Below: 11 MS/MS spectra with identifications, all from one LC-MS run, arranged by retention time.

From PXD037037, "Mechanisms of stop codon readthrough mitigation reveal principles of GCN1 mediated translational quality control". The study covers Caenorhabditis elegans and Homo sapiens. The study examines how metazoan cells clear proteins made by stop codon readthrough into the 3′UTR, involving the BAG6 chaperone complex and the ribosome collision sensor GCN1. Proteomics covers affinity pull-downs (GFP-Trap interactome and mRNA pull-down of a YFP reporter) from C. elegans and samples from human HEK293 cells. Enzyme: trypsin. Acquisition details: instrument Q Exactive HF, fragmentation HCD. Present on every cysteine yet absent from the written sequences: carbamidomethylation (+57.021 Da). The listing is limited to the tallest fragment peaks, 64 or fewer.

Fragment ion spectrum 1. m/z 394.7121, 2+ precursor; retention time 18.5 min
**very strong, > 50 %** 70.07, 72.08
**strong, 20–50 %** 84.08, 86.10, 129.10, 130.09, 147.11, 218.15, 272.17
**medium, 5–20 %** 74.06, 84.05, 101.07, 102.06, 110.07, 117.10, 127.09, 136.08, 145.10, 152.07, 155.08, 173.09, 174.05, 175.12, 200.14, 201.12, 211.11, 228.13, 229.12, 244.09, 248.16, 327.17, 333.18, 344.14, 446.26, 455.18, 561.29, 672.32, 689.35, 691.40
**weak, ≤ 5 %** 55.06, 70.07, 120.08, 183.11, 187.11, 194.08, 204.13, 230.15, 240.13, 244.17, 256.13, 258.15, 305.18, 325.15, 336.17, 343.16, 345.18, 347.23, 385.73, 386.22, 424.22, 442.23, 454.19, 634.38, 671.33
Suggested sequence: VQDLDAK, near certain, 99%
Cleavages seen: 6 of 6
Source protein: Glucosidase 2 subunit beta (CELE_ZK1307.8, G5EC87)
Assignments: 72.08 [imm V]; 129.10 [y1-18]; 147.11 [y1]; 218.15 [y2]; 86.10 [imm L/I]; 84.08 [imm K-17]; 130.09 [y1-17]; 561.29 [y5]; 344.14 [internal-DLD]; 333.18 [y3]; 672.32 [y6-17]; 201.12 [y2-17]; 229.12 [internal-DL]; 211.11 [b2-17]; 228.13 [b2]; 101.07 [imm Q]; 446.26 [y4]; 200.14 [a2]; 689.35 [y6]; 84.05 [imm Q-17]; 244.09 [internal-QD]; 325.15 [b3-18]; 345.18 [y6^2+]; 343.16 [b3]; 336.17 [y6-18^2+]; 671.33 [y6-18]

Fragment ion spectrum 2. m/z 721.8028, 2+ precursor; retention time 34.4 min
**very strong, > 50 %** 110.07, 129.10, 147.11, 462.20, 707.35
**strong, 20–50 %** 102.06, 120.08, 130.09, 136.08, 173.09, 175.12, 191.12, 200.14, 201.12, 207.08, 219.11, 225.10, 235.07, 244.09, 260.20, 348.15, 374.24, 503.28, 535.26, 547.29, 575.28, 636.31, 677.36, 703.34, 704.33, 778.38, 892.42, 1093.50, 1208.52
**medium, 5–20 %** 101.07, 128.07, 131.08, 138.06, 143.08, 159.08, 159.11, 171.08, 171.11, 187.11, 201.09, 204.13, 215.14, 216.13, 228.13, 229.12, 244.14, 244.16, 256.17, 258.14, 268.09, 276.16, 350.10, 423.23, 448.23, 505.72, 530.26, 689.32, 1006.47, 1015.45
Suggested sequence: M(ox)SDSNNAATSSWR, near certain, 99%
Cleavages seen: 10 of 12
Source protein: DNA replication licensing factor mcm-6 (mcm-6, P34647)
Assignments: 462.20 [internal-TSSW]; 707.35 [y6]; 175.12 [y1]; 778.38 [y7]; 636.31 [y5]; 235.07 [b2]; 1208.52 [y11]; 1093.50 [y10]; 535.26 [y4]; 892.42 [y8]; 207.08 [a2]; 1006.47 [y9]; 171.08 [b2-64]; 350.10 [b3]; 448.23 [y3]; 689.32 [y6-18]

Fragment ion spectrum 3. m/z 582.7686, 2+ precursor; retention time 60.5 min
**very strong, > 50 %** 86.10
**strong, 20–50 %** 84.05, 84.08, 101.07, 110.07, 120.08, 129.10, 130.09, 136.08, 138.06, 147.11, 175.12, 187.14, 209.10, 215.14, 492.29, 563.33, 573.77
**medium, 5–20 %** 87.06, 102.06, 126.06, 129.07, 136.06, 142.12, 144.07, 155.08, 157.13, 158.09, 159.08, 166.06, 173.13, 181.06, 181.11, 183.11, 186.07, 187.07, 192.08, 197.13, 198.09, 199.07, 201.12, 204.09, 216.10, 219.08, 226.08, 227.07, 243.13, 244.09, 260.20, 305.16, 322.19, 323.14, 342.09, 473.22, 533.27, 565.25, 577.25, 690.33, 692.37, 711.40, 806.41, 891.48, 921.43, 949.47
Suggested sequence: QDDNEAGIFR, near certain, 99%
Cleavages seen: 7 of 9
Source protein: Uncharacterized protein B0310.1 (B0310.1, Q10937)
Assignments: 86.10 [imm L/I]; 120.08 [imm F]; 175.12 [y1]; 84.05 [imm E-18]; 492.29 [y4]; 563.33 [y5]; 573.77 [prec-18^2+]; 101.07 [a1]; 102.06 [imm E]; 322.19 [y2]; 226.08 [b2-18]; 921.43 [y8]; 244.09 [b2]; 692.37 [y6]; 227.07 [b2-17]; 806.41 [y7]; 305.16 [y2-17]; 158.09 [y1-17]; 87.06 [imm N]; 216.10 [a2]; 342.09 [b3-17]

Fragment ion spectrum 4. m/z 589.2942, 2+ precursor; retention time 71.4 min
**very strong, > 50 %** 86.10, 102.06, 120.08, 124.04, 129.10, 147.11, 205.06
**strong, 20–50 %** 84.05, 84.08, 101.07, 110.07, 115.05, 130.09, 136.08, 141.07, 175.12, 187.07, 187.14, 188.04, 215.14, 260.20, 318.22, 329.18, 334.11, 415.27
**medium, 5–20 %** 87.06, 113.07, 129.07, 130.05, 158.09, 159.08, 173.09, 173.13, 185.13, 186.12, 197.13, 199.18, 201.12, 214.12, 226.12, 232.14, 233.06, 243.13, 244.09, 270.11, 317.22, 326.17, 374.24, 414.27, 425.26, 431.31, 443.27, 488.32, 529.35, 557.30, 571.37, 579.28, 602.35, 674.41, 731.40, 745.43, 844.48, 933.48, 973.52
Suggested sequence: GM(ox)ELEEVNLK, near certain, 99%
Cleavages seen: 7 of 9
Source protein: Kettin homolog (ketn-1, V6CLP5)
Assignments: 86.10 [imm L/I]; 147.11 [y1]; 205.06 [b2]; 129.10 [y1-18]; 102.06 [imm E]; 130.09 [y1-17]; 260.20 [y2]; 141.07 [b2-64]; 84.08 [imm K-17]; 334.11 [b3]; 84.05 [imm E-18]; 270.11 [b3-64]; 731.40 [y6]; 374.24 [y3]; 87.06 [imm N]; 973.52 [y8]; 844.48 [y7]; 602.35 [y5]; 557.30 [prec-64^2+]

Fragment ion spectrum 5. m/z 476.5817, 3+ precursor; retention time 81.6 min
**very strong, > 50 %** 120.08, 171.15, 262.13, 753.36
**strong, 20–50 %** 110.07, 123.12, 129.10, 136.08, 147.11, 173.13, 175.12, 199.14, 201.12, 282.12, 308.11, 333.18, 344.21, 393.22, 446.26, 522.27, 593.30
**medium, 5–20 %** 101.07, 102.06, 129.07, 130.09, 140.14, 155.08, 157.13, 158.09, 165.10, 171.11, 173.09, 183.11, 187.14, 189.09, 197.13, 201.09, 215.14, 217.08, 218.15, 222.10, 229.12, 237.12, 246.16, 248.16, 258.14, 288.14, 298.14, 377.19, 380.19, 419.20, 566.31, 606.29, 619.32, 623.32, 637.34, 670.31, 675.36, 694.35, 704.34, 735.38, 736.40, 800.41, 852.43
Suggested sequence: ELHGISPTAEFAR, near certain, 99%
Cleavages seen: 7 of 12
Source protein: Guided entry of tail-anchored proteins factor 1 (wrb-1, Q8WTM8)
Assignments: 120.08 [imm F]; 175.12 [y1]; 110.07 [imm H]; 522.27 [y4]; 393.22 [y3]; 593.30 [y5]; 102.06 [a1]; 215.14 [a2]; 619.32 [b6-18]; 258.14 [internal-GIS]; 246.16 [y2]; 694.35 [y6]; 380.19 [b3]; 419.20 [b4-18]; 158.09 [y1-17]

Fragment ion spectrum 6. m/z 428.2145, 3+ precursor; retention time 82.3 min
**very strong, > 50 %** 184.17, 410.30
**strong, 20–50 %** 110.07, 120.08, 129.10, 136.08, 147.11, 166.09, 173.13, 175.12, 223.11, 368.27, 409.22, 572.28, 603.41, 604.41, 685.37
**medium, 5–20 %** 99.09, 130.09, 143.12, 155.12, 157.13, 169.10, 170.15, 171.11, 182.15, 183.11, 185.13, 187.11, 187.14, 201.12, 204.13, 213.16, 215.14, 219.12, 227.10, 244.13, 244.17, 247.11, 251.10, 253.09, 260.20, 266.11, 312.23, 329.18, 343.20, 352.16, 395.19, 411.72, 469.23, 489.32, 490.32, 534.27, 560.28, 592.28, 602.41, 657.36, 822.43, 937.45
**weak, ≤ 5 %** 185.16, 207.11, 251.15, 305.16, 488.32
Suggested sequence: VM(ox)VDHLYSFR, near certain, 99%
Cleavages seen: 8 of 9
Source protein: Cullin-associated NEDD8-dissociated protein 1 (cand-1, G5ED41)
Assignments: 572.28 [y4]; 136.08 [imm Y]; 175.12 [y1]; 110.07 [imm H]; 120.08 [imm F]; 685.37 [y5]; 409.22 [y3]; 411.72 [y6^2+]; 560.28 [y9-64^2+]; 937.45 [y7]; 219.12 [a2]; 183.11 [b2-64]; 352.16 [internal-VDH]; 822.43 [y6]; 247.11 [b2]; 469.23 [y7^2+]; 592.28 [y9^2+]; 534.27 [b5-64]; 395.19 [y9^3+]; 305.16 [y2-17]

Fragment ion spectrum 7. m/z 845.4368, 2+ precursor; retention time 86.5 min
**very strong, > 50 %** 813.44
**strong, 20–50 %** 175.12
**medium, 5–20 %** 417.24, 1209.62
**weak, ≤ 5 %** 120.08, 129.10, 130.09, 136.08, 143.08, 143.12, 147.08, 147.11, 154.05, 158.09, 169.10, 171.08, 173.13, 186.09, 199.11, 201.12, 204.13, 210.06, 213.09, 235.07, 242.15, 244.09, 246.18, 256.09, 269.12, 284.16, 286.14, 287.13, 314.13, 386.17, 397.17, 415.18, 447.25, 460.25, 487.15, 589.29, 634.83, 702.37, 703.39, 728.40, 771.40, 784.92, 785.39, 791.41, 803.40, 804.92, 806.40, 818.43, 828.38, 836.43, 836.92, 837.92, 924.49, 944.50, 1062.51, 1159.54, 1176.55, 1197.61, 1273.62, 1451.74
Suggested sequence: SM(ox)IQGGRLEIGDIER, very likely, 90%
Cleavages seen: 6 of 14
Source protein: Vitellogenin-6 (vit-6, P18948)
Assignments: 813.44 [prec-64^2+]; 175.12 [y1]; 417.24 [y3]; 1209.62 [b12-64]; 702.37 [y6]; 235.07 [b2]; 1197.61 [y11-17]; 1451.74 [b14-64]; 1273.62 [b12]; 415.18 [internal-EIGD]; 158.09 [y1-17]; 171.08 [b2-64]; 284.16 [b3-64]; 836.92 [prec-17^2+]; 924.49 [b9-64]; 286.14 [internal-IGD]; 287.13 [y2-17]; 589.29 [y5]; 944.50 [y8]; 728.40 [y13^2+]; 836.43 [prec-18^2+]

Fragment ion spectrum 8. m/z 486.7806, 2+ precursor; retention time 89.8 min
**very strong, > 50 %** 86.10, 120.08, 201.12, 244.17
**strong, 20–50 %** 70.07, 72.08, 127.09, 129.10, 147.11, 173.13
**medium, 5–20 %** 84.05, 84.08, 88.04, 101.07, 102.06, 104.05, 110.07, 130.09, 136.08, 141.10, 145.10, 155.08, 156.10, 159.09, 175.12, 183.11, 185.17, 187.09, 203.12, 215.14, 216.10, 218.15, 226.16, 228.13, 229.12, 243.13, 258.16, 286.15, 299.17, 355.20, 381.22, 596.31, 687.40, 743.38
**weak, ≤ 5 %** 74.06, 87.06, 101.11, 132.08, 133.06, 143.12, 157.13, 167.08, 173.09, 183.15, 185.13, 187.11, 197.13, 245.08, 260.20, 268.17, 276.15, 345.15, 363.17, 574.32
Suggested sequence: VWINAIEK, very likely, 95%
Cleavages seen: 4 of 7
Source protein: Glutathione S-transferase P 10 (gst-10, Q9N4X8)
Assignments: 86.10 [imm L/I]; 72.08 [imm V]; 147.11 [y1]; 129.10 [y1-18]; 84.08 [imm K-17]; 130.09 [y1-17]; 299.17 [internal-INA]; 687.40 [y6]; 84.05 [imm E-18]; 159.09 [imm W]; 102.06 [imm E]; 286.15 [b2]; 276.15 [y2]; 574.32 [y5]; 87.06 [imm N]; 101.11 [imm K]

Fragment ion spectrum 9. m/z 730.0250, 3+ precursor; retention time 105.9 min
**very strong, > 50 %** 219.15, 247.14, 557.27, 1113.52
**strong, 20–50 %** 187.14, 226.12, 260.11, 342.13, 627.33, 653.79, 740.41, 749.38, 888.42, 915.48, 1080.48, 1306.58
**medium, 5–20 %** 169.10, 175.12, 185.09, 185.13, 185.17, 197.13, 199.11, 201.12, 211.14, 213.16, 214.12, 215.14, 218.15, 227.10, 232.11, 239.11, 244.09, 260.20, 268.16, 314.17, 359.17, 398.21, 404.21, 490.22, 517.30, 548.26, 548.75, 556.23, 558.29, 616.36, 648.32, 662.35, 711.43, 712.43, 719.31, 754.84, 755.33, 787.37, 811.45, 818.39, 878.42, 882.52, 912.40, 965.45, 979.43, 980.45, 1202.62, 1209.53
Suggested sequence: HTALFGIAAPEDSESSTEVAR, near certain, 99%
Cleavages seen: 12 of 20
Source protein: THO complex subunit 5 (thoc-5, C2BR94)
Assignments: 1306.58 [y12]; 627.33 [b6]; 1080.48 [y10]; 749.38 [y7]; 740.41 [b7]; 342.13 [internal-PED]; 653.79 [y12^2+]; 175.12 [y1]; 811.45 [b8]; 965.45 [y9]; 1209.53 [y11]; 662.35 [y6]; 558.29 [y5-17]; 878.42 [y8]; 239.11 [b2]

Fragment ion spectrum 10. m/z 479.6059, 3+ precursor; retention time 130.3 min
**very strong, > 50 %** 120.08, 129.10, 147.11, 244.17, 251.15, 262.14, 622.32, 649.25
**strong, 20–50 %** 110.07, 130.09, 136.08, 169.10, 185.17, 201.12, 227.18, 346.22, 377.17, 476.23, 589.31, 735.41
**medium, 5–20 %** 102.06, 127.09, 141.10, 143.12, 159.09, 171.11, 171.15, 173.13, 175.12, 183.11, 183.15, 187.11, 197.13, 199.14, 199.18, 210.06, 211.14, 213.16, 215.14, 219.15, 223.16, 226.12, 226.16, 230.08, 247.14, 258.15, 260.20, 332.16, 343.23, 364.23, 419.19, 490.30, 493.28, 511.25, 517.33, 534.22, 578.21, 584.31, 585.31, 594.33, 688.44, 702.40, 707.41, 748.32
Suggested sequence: HLLEEIILVDDK, near certain, 99%
Cleavages seen: 10 of 11
Source protein: Polypeptide N-acetylgalactosaminyltransferase 3 (gly-3, P34678)
Assignments: 147.11 [y1]; 129.10 [y1-18]; 622.32 [b5]; 262.14 [y2]; 251.15 [b2]; 377.17 [y3]; 130.09 [y1-17]; 110.07 [imm H]; 589.31 [y5]; 476.23 [y4]; 735.41 [b6]; 223.16 [a2]; 102.06 [imm E]; 585.31 [y10-17^2+]; 493.28 [b4]; 247.14 [b4^2+]; 364.23 [b3]; 702.40 [y6]; 707.41 [a6]; 594.33 [a5]

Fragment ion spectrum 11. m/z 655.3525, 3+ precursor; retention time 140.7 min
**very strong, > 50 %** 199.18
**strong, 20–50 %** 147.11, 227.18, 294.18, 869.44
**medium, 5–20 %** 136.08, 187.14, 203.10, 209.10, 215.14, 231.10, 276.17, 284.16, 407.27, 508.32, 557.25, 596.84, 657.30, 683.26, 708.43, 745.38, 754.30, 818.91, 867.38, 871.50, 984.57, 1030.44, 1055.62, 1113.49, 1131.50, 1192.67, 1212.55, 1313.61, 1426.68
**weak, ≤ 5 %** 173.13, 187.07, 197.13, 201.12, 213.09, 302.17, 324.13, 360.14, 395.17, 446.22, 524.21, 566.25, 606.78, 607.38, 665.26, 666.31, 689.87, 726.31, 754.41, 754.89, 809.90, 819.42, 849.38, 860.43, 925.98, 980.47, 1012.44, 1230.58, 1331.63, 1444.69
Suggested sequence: LLTEEGEHALYTVTLFK, near certain, 99%
Cleavages seen: 14 of 16
Source protein: V-type proton ATPase subunit C (vha-11, Q9XXU9)
Assignments: 199.18 [a2]; 294.18 [y2]; 227.18 [b2]; 147.11 [y1]; 869.44 [y15^2+]; 508.32 [y4]; 231.10 [internal-TE]; 871.50 [y7]; 407.27 [y3]; 1055.62 [y9]; 203.10 [internal-TE-28]; 596.84 [y10^2+]; 984.57 [y8]; 136.08 [imm Y]; 708.43 [y6]; 215.14 [internal-LT]; 187.14 [internal-LT-28]; 1192.67 [y10]; 284.16 [internal-TVT-18]; 276.17 [y2-18]; 745.38 [y13-18^2+]; 209.10 [internal-HA]; 818.91 [y14^2+]; 689.87 [y12^2+]; 446.22 [b8-18^2+]; 607.38 [y5]; 201.12 [internal-TV]; 925.98 [y16^2+]; 360.14 [internal-TEE]; 980.47 [b9]; 213.09 [internal-TE-18]; 324.13 [internal-GEH]; 809.90 [y14-18^2+]; 173.13 [internal-TV-28]; 187.07 [internal-EG]; 197.13 [internal-LT-18]; 395.17 [internal-GEHA]; 860.43 [y15-18^2+]; 302.17 [internal-TVT]